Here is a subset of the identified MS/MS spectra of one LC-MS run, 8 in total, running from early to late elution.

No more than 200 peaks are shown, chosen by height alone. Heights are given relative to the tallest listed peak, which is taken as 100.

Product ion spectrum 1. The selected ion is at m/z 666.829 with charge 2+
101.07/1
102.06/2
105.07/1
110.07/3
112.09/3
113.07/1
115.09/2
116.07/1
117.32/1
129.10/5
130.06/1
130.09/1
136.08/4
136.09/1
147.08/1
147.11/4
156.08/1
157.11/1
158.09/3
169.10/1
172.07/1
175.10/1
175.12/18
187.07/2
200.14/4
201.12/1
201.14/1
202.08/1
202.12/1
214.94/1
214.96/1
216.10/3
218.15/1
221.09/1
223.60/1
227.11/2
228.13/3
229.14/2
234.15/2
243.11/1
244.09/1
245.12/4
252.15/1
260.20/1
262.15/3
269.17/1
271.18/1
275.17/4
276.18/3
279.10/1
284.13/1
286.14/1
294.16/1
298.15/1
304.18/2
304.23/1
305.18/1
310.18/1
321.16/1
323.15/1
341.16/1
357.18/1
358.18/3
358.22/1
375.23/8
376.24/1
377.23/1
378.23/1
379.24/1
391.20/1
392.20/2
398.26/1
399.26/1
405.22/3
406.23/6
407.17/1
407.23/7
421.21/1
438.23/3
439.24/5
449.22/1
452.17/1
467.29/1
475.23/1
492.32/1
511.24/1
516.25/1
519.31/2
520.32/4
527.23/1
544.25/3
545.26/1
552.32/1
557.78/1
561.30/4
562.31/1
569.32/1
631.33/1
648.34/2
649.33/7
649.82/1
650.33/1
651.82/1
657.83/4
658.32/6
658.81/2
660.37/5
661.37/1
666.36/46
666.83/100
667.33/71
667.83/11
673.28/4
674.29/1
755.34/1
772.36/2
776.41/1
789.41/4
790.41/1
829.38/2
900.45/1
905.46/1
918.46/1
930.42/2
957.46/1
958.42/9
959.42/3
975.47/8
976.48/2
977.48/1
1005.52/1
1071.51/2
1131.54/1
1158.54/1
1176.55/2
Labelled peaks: 102.06 (immonium E), 112.09 (immonium R-NH3), 157.11 (y1-H2O), 158.09 (y1-NH3), 175.12 (y1), 187.07 (int. GE), 201.12 (int. LS), 202.08 (b3), 245.12 (y2-NH3), 262.15 (y2), 341.16 (b4-NH3), 358.18 (b4), 375.23 (y3), 376.24 (y3 M+1), 516.25 (a6), 544.25 (b6), 545.26 (b6 M+1), 557.78 (y10-NH3²⁺), 561.30 (y5), 657.83 (p-H2O²⁺), 658.32 (p-NH3²⁺), 660.37 (y6), 661.37 (y6 M+1), 666.83 (p²⁺), 667.33 (p²⁺ M+1), 667.83 (p²⁺ M+2), 673.28 (b7), 674.29 (b7 M+1), 755.34 (b8-NH3), 772.36 (b8), 789.41 (y7), 790.41 (y7 M+1), 829.38 (b9), 900.45 (y8-H2O), 918.46 (y8), 930.42 (a10), 957.46 (y9-H2O), 958.42 (b10), 959.42 (b10 M+1), 975.47 (y9), 976.48 (y9 M+1), 977.48 (y9 M+2), 1071.51 (b11), 1158.54 (b12)
Proposed peptide: GGSRGEEVGELSR - confident

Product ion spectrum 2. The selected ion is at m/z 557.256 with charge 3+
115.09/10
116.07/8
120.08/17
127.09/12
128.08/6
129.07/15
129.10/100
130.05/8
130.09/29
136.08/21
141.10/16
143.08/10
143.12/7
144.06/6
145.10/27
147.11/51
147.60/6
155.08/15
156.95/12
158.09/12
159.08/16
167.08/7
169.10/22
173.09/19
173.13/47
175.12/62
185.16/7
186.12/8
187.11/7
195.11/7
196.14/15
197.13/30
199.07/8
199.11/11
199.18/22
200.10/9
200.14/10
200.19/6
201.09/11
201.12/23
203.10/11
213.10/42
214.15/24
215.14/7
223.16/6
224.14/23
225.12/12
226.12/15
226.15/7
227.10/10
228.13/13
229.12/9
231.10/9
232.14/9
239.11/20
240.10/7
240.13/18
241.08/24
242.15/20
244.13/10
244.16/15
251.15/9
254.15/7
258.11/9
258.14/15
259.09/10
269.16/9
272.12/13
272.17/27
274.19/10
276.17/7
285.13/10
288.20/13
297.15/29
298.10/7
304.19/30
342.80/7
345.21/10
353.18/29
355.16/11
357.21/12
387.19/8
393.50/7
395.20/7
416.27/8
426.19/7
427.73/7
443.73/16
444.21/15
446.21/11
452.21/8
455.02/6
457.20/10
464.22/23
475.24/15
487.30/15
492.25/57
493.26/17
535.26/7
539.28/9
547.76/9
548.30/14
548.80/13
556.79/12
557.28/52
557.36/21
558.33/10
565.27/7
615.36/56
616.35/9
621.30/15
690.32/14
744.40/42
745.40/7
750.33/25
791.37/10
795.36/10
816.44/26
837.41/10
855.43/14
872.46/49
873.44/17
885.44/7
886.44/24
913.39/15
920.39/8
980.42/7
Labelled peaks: 136.08 (immonium Y), 158.09 (y1-NH3), 175.12 (y1), 232.14 (y2), 239.11 (b2), 395.20 (y3), 446.21 (b5-H2O), 464.22 (b5), 492.25 (y4), 493.26 (y4 M+1), 621.30 (y5), 690.32 (b7), 750.33 (y6), 791.37 (b8)
Proposed peptide: HTPAGPETEEEPYGR - confident
Apparently also in the isolation window: QLQEGAAQLR, 2+, precursor 557.30. Ions: 242.15 (b2), 288.20 (y2), 487.30 (y4), 558.33 (y5), 615.36 (y6), 744.40 (y7), 872.46 (y8)

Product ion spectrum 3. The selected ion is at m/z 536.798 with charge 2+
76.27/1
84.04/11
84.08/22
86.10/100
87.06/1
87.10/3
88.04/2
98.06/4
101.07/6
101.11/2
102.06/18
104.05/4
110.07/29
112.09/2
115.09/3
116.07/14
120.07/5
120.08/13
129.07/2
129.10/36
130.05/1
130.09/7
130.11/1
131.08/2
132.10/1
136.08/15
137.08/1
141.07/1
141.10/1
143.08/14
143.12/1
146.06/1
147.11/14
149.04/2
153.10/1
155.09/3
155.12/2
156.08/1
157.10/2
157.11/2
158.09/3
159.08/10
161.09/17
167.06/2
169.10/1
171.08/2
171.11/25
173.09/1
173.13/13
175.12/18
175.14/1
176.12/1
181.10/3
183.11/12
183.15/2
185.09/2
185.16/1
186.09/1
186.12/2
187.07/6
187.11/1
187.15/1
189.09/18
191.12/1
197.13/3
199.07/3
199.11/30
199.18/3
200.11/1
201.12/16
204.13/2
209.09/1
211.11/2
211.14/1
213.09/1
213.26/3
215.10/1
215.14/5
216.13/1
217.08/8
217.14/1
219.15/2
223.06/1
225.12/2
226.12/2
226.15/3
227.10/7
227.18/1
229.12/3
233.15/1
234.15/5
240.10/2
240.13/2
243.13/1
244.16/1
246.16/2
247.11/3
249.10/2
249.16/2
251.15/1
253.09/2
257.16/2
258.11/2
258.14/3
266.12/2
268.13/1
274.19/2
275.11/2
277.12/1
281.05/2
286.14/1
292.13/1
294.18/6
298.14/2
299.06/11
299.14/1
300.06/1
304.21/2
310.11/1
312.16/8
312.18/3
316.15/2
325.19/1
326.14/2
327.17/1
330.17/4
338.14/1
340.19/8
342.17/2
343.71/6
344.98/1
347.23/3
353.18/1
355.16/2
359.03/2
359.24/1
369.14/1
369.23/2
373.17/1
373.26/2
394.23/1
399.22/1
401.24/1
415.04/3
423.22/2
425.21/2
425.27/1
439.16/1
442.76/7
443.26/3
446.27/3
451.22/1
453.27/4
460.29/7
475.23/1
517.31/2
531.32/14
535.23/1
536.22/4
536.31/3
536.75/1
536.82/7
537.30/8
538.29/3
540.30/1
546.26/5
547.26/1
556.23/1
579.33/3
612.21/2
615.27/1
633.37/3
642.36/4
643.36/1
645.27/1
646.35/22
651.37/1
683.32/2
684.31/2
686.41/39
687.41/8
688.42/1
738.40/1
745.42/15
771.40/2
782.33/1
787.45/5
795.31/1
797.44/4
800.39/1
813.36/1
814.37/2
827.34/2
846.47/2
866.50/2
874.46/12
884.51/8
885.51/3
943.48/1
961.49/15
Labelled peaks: 84.04 (immonium E-H2O), 84.08 (immonium K-NH3), 86.10 (immonium L/I), 87.10 (immonium L/I M+1), 101.11 (immonium K), 102.06 (immonium E), 129.10 (y1-H2O), 130.09 (y1-NH3), 130.11 (y1-H2O M+1), 147.11 (y1), 161.09 (a2), 171.08 (b2-H2O), 189.09 (b2), 216.13 (y2-H2O), 234.15 (y2), 258.14 (a3), 268.13 (b3-H2O), 286.14 (b3), 340.19 (int. PEL), 343.71 (y6²⁺), 347.23 (y3), 394.23 (y7²⁺), 425.21 (int. PTPE), 442.76 (y8²⁺), 443.26 (y8²⁺ M+1), 453.27 (int. PELI), 538.29 (int. PTPEL), 540.30 (int. PELIS), 651.37 (int. PTPELI), 686.41 (y6), 687.41 (y6 M+1), 688.42 (y6 M+2), 787.45 (y7), 866.50 (y8-H2O), 884.51 (y8), 885.51 (y8 M+1)
Proposed peptide: STPTPELISK - confident
Apparently also in the isolation window: ISEVDASVVR, 2+, precursor 537.79. Ions: 175.12 (y1), 201.12 (b2), 274.19 (y2), 330.17 (b3), 373.26 (y3), 460.29 (y4), 531.32 (y5), 646.35 (y6), 745.42 (y7), 874.46 (y8), 961.49 (y9)

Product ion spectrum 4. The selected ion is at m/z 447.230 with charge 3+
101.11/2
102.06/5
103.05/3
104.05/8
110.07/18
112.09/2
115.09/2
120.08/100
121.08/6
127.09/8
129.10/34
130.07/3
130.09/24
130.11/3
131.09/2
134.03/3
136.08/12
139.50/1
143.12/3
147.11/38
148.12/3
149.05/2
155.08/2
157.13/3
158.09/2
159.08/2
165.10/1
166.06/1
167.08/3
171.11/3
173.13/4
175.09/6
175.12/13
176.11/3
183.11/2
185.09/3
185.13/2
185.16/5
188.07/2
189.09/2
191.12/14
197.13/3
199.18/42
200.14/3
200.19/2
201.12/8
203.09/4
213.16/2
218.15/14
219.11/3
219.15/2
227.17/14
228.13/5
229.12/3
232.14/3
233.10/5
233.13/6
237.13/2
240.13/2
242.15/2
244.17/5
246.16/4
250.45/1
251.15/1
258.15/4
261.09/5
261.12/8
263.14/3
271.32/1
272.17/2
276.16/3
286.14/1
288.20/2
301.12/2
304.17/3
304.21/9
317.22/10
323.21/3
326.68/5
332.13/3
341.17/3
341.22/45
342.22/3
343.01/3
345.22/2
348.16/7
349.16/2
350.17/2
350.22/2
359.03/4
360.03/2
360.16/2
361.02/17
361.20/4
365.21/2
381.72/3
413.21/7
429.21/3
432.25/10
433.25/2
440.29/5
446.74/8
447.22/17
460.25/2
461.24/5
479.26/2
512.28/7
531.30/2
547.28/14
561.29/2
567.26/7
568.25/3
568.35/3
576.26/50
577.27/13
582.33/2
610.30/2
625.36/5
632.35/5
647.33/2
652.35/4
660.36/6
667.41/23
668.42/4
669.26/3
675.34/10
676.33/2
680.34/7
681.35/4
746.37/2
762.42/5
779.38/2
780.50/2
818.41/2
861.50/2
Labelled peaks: 101.11 (immonium K), 102.06 (immonium E), 104.05 (immonium M), 110.07 (immonium H), 120.08 (immonium F), 121.08 (immonium F M+1), 129.10 (y1-H2O), 130.07 (y2-NH3²⁺), 130.09 (y1-NH3), 130.11 (y1-H2O M+1), 131.09 (y1-NH3 M+1), 147.11 (y1), 148.12 (y1 M+1), 191.12 (a2), 219.11 (b2), 258.15 (y2-H2O), 276.16 (y2), 332.13 (int. AME), 349.16 (b6-H2O²⁺), 350.22 (int. VHI), 360.16 (int. MEV), 381.72 (y6²⁺), 413.21 (y3), 512.28 (y4), 561.29 (y9²⁺), 625.36 (y5), 762.42 (y6), 861.50 (y7)
Proposed peptide: FAMEVHIVHEK - probable

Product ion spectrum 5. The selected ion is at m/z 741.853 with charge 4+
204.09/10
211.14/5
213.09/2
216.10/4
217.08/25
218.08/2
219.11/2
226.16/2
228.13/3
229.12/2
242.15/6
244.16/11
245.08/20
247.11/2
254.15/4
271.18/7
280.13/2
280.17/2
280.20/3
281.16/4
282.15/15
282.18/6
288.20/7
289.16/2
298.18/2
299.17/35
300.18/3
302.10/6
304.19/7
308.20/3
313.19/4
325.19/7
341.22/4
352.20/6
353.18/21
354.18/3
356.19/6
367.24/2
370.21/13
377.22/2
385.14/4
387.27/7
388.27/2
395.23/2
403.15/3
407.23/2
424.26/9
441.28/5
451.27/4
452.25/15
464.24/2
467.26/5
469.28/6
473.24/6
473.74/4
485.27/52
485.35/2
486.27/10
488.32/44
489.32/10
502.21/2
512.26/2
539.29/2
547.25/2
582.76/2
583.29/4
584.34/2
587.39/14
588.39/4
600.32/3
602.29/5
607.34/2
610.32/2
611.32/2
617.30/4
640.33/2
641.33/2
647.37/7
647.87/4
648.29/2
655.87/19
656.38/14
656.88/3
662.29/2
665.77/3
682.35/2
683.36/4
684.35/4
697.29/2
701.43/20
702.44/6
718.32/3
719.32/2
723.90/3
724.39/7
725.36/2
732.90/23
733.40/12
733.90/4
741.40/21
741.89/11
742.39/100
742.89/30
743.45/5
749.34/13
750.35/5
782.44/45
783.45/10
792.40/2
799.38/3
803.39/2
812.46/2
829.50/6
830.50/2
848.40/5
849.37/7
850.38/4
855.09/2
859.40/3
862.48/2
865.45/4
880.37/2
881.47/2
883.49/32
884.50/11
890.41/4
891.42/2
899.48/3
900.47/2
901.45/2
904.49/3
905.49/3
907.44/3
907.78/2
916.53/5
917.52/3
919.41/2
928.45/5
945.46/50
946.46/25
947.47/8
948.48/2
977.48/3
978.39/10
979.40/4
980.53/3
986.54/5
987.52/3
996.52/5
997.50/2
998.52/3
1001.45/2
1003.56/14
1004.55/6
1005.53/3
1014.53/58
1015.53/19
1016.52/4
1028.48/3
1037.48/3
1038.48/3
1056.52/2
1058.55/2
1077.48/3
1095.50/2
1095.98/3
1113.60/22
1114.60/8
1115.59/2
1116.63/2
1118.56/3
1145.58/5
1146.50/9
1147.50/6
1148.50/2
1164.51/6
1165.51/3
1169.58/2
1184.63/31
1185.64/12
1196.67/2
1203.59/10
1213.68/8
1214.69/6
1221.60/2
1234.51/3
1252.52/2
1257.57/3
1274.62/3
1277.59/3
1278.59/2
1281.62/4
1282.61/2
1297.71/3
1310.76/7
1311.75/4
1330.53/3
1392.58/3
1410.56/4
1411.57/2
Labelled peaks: 217.08 (a2), 218.08 (a2 M+1), 245.08 (b2), 271.18 (y2-NH3), 282.15 (int. SPP), 288.20 (y2), 298.18 (int. PIS), 302.10 (b3), 308.20 (int. PPI), 385.14 (b4-H2O), 387.27 (y3), 388.27 (y3 M+1), 395.23 (int. SPPI), 403.15 (b4), 488.32 (y4), 489.32 (y4 M+1), 587.39 (y5), 588.39 (y5 M+1), 607.34 (y11²⁺), 610.32 (int. PPISSQ), 647.37 (y12-NH3²⁺), 647.87 (y12-NH3²⁺ M+1), 655.87 (y12²⁺), 656.38 (y12²⁺ M+1), 656.88 (y12²⁺ M+2), 701.43 (y6), 702.44 (y6 M+1), 812.46 (y7-NH3), 829.50 (y7), 830.50 (y7 M+1), 899.48 (y8-NH3), 907.44 (y25³⁺), 907.78 (y25³⁺ M+1), 916.53 (y8), 986.54 (y9-NH3), 1003.56 (y9), 1004.55 (y9 M+1), 1116.63 (y10), 1196.67 (y11-NH3), 1213.68 (y11), 1214.69 (y11 M+1), 1281.62 (y23²⁺), 1310.76 (y12)
Proposed peptide: DEGTYTC(+58.01)ALHHSGHSPPISSQNVTVLR - confident
Apparently also in the isolation window: QGIAVMTPTVPGSPK, 2+, precursor 741.91. Ions: 244.16 (y2), 299.17 (b3), 370.21 (b4), 469.28 (b5), 485.27 (y5), 584.34 (y6), 600.32 (b6), 782.44 (y8), 883.49 (y9), 1014.53 (y10), 1113.60 (y11), 1184.63 (y12)

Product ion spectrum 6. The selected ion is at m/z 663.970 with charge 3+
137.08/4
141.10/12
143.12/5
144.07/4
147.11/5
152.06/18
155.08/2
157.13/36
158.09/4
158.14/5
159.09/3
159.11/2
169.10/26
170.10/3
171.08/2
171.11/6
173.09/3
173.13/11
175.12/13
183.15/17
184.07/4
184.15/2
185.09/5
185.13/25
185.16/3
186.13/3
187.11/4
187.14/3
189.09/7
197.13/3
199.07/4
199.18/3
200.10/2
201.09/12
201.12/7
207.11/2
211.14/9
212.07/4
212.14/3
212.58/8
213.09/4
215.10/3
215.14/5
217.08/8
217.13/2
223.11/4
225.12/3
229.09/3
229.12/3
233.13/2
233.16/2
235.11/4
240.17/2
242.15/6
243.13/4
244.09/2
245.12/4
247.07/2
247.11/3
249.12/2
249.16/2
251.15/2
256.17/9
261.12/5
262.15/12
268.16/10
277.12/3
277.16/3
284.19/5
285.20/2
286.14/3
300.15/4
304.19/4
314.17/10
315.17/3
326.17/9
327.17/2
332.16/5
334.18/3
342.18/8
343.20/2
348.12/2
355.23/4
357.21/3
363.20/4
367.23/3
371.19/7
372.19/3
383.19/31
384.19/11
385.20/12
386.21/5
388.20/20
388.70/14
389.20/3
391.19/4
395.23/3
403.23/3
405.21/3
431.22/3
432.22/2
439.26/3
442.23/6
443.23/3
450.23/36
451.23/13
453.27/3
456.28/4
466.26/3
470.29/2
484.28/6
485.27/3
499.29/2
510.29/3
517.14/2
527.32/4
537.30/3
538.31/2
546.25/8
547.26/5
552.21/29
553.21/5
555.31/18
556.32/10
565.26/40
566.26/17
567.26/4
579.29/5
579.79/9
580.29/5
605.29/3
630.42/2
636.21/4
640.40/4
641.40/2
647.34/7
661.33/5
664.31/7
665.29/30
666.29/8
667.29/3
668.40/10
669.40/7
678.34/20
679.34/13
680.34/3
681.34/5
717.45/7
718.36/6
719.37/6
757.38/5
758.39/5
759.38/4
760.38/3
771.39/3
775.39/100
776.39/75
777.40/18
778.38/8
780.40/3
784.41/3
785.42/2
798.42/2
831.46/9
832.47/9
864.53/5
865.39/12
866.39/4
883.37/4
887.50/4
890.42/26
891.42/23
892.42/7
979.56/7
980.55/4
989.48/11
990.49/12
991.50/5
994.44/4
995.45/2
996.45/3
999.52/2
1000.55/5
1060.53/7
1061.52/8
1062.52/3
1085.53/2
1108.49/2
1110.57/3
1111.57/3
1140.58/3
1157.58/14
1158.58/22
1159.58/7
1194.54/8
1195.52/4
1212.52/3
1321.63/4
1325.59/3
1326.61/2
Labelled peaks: 158.09 (y1-NH3), 175.12 (y1), 212.07 (b2-NH3), 229.09 (b2), 245.12 (y2-NH3), 262.15 (y2), 391.19 (y3), 552.21 (y4), 553.21 (y4 M+1), 778.38 (y6), 865.39 (y7), 866.39 (y7 M+1), 883.37 (b8), 994.44 (y8), 995.45 (p²⁺), 996.45 (b9), 1195.52 (b11-NH3), 1212.52 (b11), 1325.59 (b12)
Proposed peptide: NNDALHMSLESLIC(+58.01)ESR - probable

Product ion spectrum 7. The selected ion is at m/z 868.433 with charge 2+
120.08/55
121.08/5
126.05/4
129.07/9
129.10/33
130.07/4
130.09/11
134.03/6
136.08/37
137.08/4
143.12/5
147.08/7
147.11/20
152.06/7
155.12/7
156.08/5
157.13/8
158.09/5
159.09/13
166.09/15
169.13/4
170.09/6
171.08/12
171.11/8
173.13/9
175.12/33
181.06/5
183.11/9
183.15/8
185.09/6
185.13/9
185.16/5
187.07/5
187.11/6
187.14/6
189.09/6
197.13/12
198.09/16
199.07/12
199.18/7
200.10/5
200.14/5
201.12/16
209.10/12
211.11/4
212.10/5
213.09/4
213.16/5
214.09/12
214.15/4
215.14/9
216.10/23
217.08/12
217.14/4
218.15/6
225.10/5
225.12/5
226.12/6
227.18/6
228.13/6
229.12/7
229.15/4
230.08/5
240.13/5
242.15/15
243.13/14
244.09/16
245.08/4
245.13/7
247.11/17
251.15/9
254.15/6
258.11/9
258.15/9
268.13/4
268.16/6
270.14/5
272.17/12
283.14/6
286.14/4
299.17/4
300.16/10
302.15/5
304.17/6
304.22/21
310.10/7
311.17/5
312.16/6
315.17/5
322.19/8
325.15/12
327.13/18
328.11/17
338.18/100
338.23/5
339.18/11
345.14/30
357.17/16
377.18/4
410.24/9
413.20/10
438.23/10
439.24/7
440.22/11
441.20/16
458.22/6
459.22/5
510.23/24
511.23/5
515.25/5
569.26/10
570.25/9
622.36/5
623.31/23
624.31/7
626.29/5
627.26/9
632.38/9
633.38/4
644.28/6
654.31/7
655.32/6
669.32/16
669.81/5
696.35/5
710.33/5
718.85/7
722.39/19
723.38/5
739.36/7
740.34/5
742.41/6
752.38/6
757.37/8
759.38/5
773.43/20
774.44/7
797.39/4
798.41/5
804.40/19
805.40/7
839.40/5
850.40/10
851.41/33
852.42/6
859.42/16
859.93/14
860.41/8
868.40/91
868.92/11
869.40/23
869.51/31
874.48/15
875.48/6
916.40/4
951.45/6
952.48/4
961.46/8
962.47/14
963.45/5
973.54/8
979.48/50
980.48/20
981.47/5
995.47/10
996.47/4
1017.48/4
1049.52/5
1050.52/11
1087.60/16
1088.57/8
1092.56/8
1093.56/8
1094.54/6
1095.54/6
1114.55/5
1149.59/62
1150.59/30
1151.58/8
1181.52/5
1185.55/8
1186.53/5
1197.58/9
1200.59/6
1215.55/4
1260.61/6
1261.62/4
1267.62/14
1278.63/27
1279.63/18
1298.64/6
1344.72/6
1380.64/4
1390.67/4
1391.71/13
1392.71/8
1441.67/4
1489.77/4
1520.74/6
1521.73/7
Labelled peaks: 136.08 (immonium Y), 137.08 (immonium Y M+1), 143.12 (int. GI-CO), 158.09 (y1-NH3), 171.11 (int. GI), 175.12 (y1), 185.16 (int. VL-CO), 187.07 (int. EG), 189.09 (int. SE-CO), 198.09 (b2-H2O), 199.07 (b2-NH3), 201.12 (int. EV-CO), 211.11 (int. EV-H2O), 213.16 (int. VL), 214.15 (int. IQ-CO), 215.14 (int. EL-CO), 216.10 (b2), 217.08 (int. SE), 225.12 (int. EL-H2O), 229.12 (int. EV), 242.15 (int. IQ), 243.13 (int. EL), 258.11 (int. QE), 286.14 (int. LGD), 299.17 (int. GIQ), 300.16 (int. LEG), 327.13 (b3-H2O), 328.11 (b3-NH3), 338.18 (y2), 339.18 (y2 M+1), 345.14 (b3), 357.17 (int. QEV), 440.22 (b4-H2O), 441.20 (b4-NH3), 458.22 (b4), 510.23 (y4), 511.23 (y4 M+1), 569.26 (b5-H2O), 570.25 (b5-NH3), 623.31 (y5), 624.31 (y5 M+1), 626.29 (b6-H2O), 627.26 (b6-NH3), 644.28 (b6), 696.35 (y12²⁺), 722.39 (y6), 739.36 (b7-H2O), 740.34 (b7-NH3), 752.38 (y13-NH3²⁺), 757.37 (b7), 804.40 (y14²⁺), 851.41 (y7), 852.42 (y7 M+1), 859.42 (p-H2O²⁺), 859.93 (p-H2O²⁺ M+1), 961.46 (y8-H2O), 962.47 (y8-NH3), 979.48 (y8), 980.48 (y8 M+1), 1092.56 (y9), 1093.56 (y9 M+1), 1149.59 (y10), 1150.59 (y10 M+1), 1260.61 (y11-H2O), 1261.62 (y11-H2O M+1), 1278.63 (y11), 1279.63 (y11 M+1), 1380.64 (b13-H2O), 1391.71 (y12), 1392.71 (y12 M+1), 1520.74 (y13), 1521.73 (y13 M+1)
Proposed peptide: QSELEGIQEVLGDYR - confident

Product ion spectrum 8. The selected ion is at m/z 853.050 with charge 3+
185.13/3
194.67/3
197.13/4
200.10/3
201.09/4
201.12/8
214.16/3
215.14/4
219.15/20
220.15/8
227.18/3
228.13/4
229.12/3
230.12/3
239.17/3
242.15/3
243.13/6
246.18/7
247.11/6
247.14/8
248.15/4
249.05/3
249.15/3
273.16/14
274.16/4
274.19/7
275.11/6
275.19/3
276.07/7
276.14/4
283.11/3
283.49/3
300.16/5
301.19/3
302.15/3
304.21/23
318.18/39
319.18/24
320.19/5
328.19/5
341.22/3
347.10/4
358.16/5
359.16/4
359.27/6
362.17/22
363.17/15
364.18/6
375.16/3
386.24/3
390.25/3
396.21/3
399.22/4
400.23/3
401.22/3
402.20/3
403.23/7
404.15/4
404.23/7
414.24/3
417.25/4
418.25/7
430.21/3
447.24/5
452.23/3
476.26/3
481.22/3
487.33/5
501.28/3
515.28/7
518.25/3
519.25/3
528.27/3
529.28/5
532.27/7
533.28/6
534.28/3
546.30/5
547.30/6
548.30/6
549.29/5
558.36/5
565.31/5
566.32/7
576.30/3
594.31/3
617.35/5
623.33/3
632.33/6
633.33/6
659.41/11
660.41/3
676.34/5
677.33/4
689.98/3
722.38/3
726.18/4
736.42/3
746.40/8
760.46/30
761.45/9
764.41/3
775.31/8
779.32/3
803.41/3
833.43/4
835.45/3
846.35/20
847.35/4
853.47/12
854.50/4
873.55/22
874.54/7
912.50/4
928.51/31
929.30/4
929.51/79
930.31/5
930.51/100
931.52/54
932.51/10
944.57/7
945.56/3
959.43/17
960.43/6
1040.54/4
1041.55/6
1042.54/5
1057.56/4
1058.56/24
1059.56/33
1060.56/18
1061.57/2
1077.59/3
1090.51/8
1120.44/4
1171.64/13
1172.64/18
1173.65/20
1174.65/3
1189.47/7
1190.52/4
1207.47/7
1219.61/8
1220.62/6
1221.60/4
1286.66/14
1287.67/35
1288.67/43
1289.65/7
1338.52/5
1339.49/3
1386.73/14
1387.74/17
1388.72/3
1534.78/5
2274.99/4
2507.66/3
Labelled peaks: 246.18 (y2), 359.27 (y3), 487.33 (y4), 558.36 (y5), 659.41 (y6), 660.41 (y6 M+1), 760.46 (y7), 761.45 (y7 M+1), 775.31 (b7), 846.35 (b8), 847.35 (b8 M+1), 873.55 (y8), 874.54 (y8 M+1), 944.57 (y9), 959.43 (b9), 960.43 (b9 M+1), 1120.44 (b10), 1189.47 (b11-H2O), 1207.47 (b11), 1219.61 (y11), 1220.62 (y11 M+1), 1338.52 (b12)
Proposed peptide: KTDDDAEAIC(+58.01)SMC(+58.01)NALTTAQIVK - confident
Apparently also in the isolation window: AVFVDLEPTVIDEVR, 2+, precursor 851.46. Ions: 274.19 (y2), 318.18 (b3), 403.23 (y3), 417.25 (b4), 532.27 (b5), 928.51 (y8)

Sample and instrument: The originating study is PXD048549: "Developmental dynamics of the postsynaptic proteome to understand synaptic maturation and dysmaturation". Species listed for the study: Callithrix jacchus and Mus musculus. Proteins were digested with trypsin. Fragmentation: HCD; instrument: Q Exactive HF-X.